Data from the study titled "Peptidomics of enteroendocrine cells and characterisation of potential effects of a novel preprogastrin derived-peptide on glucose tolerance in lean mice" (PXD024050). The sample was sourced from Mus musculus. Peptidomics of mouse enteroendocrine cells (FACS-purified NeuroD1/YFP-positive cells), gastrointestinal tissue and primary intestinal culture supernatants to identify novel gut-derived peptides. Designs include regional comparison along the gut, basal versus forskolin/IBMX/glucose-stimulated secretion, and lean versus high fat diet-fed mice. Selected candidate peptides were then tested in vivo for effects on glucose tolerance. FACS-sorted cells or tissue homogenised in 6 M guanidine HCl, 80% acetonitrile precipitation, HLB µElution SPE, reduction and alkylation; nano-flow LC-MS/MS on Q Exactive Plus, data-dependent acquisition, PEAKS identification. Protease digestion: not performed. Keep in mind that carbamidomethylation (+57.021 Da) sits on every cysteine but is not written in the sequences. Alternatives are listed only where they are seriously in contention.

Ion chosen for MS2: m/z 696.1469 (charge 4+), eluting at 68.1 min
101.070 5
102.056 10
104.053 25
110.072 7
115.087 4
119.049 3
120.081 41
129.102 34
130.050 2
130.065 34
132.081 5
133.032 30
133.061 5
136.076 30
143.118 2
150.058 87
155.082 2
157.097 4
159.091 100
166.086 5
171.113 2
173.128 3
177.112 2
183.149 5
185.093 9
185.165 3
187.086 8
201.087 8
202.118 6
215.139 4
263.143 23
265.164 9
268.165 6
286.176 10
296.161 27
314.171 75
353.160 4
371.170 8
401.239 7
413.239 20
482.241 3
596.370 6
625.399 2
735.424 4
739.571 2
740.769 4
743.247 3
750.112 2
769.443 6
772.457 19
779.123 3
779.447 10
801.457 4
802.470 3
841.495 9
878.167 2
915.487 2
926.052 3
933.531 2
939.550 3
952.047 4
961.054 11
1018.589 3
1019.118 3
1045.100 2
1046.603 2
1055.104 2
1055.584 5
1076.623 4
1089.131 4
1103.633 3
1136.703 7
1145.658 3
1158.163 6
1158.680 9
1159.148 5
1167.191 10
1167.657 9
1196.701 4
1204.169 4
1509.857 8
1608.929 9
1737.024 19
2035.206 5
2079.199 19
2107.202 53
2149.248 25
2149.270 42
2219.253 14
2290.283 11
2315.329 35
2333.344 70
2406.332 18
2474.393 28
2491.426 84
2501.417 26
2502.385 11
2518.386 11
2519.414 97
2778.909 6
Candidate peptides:
  [Acetyl]-ASLVPLKEKKLMEVKLGELPSWIM (very strong)
Modifications: acetylation on the N-terminus
Precursor mass error: +0.0 ppm
Share of listed intensity explained: 59%
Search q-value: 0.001
Precursor neutral mass: 2780.558 Da
Stretches of unproven order: A1-S2, P5-K10, M12-E13, L16-E18, P20-S21
What each peak is: 150.058 = y1, 263.143 = y2, 201.087 = b2, 314.171 = b3, 413.239 = b4, 1136.703 = b10, 625.399 = b11(2+), 1509.857 = b13, 1608.929 = b14, 1737.024 = b15, 1018.589 = b18(2+), 2149.270 = b19, 2333.344 = b21, 1167.191 = b21(2+), 2519.414 = b22, 878.167 = b23(3+), 296.161 = b3-18, 2315.329 = b21-18, 1158.163 = b21-18(2+), 1158.680 = b21-17(2+), 2501.417 = b22-18, 2502.385 = b22-17, 286.176 = a3, 2491.426 = a22, 143.118 = int. LG-28, 157.097 = int. PS-28, 171.113 = int. LG, 185.093 = int. PS, 353.160 = int. PSW-18, 371.170 = int. PSW, 102.056 = E immonium, 104.053 = M immonium, 159.091 = W immonium